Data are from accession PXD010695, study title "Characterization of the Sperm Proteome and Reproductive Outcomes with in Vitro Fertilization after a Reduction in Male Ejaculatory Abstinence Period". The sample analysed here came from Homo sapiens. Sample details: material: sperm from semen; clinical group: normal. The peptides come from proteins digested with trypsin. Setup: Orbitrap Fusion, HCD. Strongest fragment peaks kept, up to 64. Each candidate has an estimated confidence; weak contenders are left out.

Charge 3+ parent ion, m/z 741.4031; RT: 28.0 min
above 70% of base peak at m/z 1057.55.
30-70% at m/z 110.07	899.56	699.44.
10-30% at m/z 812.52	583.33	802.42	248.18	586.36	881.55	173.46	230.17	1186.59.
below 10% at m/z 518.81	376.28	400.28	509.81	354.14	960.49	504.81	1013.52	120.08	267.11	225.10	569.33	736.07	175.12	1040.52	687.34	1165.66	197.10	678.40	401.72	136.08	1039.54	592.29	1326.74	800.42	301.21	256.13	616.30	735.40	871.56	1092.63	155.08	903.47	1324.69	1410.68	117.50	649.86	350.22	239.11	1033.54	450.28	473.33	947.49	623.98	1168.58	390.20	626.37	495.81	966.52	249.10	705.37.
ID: [TMT6plex]-AVWLISHEPGTPLC[Carbamidomethyl]GTVR (99%)
Modified residues: a TMT 6/10/11-plex tag on the N-terminus and carbamidomethylation on C14 | Molecular formula: C97[13C]4H161N26[15N]O27S | Calculated monoisotopic mass: 2221.1880 Da | Precursor mass error: -0.3 ppm | Explained intensity: 78% | Observed mass: 2221.187 Da
Ion assignments: 110.07 [H immonium], 155.08 [PG internal], 175.12 [y1], 197.10 [SH-CO internal], 225.10 [SH internal], 230.17 [tag ion], 239.11 [HE-CO internal], 249.10 [HE-H2O internal], 256.13 [PGT internal], 267.11 [HE internal], 301.21 [b1], 354.14 [SHE internal], 400.28 [b2], 401.72 [y7++], 509.81 [b7-H2O++], 518.81 [b7++], 583.33 [b8++], 586.36 [b3], 592.29 [y5], 699.44 [b4], 705.37 [y6], 735.40 [prec-H2O+++], 802.42 [y7], 812.52 [b5], 871.56 [a6], 881.55 [b6-H2O], 899.56 [b6], 903.47 [y8], 960.49 [y9], 1039.54 [y10-H2O], 1040.52 [y10-NH3], 1057.55 [y10], 1165.66 [b8], 1168.58 [y11-H2O], 1186.59 [y11], 1410.68 [y13]